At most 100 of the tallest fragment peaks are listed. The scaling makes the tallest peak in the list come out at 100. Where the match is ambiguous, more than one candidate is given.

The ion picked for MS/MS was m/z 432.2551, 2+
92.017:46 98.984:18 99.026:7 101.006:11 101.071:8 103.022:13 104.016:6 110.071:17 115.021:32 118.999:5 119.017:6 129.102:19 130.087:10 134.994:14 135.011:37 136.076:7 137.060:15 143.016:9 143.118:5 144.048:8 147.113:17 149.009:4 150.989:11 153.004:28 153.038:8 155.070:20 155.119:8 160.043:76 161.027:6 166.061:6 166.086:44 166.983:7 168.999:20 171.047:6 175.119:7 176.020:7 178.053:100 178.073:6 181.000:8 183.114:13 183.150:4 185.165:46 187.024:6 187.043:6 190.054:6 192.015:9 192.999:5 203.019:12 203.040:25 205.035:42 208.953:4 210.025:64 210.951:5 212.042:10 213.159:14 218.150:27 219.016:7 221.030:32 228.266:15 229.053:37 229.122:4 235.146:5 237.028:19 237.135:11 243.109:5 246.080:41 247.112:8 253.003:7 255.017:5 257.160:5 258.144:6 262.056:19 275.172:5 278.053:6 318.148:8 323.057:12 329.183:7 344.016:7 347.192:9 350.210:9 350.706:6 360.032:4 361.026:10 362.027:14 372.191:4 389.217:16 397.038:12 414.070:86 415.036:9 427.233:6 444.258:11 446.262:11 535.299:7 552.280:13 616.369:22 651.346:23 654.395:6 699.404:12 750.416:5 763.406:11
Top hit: IVVYNQK - 0.90
Theoretical neutral mass: 862.4913 Da
Measured neutral mass: 862.496 Da
Order taken from the database: none
Peaks accounted for:
| m/z | ion |
|---|---|
| 101.071 | Q immonium |
| 129.102 | y1-H2O |
| 130.087 | y1-NH3 |
| 136.076 | Y immonium |
| 147.113 | y1 |
| 185.165 | a2 |
| 213.159 | b2 |
| 257.160 | y2-H2O |
| 258.144 | y2-NH3 |
| 275.172 | y2 |
| 372.191 | y3-NH3 |
| 389.217 | y3 |
| 552.280 | y4 |
| 651.346 | y5 |
| 750.416 | y6 |
Further peaks fit a co-eluting peptide: VM[+15.9949]GIVEAK/2 at m/z 431.74, with y2 218.150, b2 247.112, y3 347.192, y4 446.262, y6 616.369, y7 763.406

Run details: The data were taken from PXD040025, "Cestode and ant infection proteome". Sample organism: Temnothorax nylanderi. Digestion was done with trypsin. Spectra from Q Exactive HF, fragmentation method HCD.